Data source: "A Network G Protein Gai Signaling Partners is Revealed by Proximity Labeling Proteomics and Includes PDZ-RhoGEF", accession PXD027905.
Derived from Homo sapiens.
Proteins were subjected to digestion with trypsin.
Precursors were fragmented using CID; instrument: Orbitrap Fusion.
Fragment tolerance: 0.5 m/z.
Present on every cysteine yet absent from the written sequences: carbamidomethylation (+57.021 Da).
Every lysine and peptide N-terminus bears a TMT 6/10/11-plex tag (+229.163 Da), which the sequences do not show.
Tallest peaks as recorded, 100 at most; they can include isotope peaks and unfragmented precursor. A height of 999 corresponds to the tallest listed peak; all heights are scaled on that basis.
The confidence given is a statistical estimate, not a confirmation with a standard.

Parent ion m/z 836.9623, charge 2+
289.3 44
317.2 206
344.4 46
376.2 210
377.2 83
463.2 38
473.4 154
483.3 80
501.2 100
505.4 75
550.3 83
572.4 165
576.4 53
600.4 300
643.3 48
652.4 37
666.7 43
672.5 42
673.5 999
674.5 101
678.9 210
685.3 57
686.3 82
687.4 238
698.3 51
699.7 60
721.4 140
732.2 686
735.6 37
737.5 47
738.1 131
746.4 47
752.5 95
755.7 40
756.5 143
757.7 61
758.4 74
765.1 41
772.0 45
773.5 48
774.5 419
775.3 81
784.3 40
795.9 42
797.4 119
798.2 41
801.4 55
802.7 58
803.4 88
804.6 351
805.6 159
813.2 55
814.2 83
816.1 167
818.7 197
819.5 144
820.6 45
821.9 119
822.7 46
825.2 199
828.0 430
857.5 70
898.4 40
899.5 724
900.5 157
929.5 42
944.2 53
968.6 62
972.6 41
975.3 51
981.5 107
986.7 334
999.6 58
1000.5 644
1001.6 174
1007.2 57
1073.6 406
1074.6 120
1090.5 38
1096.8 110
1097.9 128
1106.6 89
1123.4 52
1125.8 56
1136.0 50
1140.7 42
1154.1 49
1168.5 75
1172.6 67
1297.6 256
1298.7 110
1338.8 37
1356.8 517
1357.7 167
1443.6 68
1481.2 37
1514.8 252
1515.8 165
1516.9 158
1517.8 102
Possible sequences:
  SPSVSSPEPAEK (0.99)
Elemental formula: C67[13C]8H123N15[15N]2O25 | Share of listed intensity explained: 57% | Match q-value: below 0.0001 | Organism: Homo sapiens | Neutral mass: 1671.910 Da | Order taken from the database: P2-S3, P7-E8
Identified fragments: a1 at 289.3 | b1 at 317.2 | y1 at 376.2 | a3 at 473.4 | b3-H2O at 483.3 | b3 at 501.2 | y2 at 505.4 | a4 at 572.4 | y3 at 576.4 | b4 at 600.4 | y4 at 673.5 | y4 isotope at 674.5 | y11^2 at 678.9 | b5 at 687.4 | a6 at 746.4 | b6-H2O at 756.5 | b6 at 774.5 | precursor-H2O^2 at 828.0 | y6 at 899.5 | y6 isotope at 900.5 | y7-H2O at 968.6 | a8 at 972.6 | y7 at 986.7 | b8 at 1000.5 | b8 isotope at 1001.6 | y8 at 1073.6 | y8 isotope at 1074.6 | a10 at 1140.7 | b10 at 1168.5 | y9 at 1172.6 | b11 at 1297.6 | b11 isotope at 1298.7 | y11-H2O at 1338.8 | y11 at 1356.8 | y11 isotope at 1357.7